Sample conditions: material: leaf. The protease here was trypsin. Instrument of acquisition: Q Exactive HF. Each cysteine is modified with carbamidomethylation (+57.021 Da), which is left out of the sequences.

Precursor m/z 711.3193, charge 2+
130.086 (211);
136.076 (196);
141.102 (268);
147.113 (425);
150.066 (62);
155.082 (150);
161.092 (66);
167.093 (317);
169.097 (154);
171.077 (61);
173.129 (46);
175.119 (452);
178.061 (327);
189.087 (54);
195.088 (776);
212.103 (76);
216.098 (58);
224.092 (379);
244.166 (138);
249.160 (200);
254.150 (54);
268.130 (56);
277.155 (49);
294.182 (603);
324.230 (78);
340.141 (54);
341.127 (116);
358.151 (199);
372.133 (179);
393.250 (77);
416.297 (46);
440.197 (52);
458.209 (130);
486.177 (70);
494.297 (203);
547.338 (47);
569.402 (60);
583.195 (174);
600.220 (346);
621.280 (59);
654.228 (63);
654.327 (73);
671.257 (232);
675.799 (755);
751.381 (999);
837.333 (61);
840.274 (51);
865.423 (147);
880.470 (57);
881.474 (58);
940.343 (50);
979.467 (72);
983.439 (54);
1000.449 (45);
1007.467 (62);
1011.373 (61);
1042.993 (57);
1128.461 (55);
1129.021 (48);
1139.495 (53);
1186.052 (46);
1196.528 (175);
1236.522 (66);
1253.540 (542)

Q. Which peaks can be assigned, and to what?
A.
y1-NH3	130.086
a2	141.102
y1	147.113
internal-PG	155.082
b2	169.097
internal-NP	212.103
y2-NH3	277.155
y2	294.182
internal-NPC	372.133
y3	393.250
internal-PCTV	458.209
internal-CNNP	486.177
y4	494.297
internal-PGGCNN	600.220
b7-NH3	654.228
y5	654.327
b7	671.257
y12(2+)	675.799
y6	751.381
y7	865.423
y8	979.467
b10-H2O	1011.373
b11	1128.461
y9	1139.495
y10	1196.528
y11-NH3	1236.522
y11	1253.540

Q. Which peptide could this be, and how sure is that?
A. APGGCNNPCTVFK
Confidence in the match: secure

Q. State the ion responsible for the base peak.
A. m/z 751.381 represents y6, namely the last 6 residues (PCTVFK), charge 1+.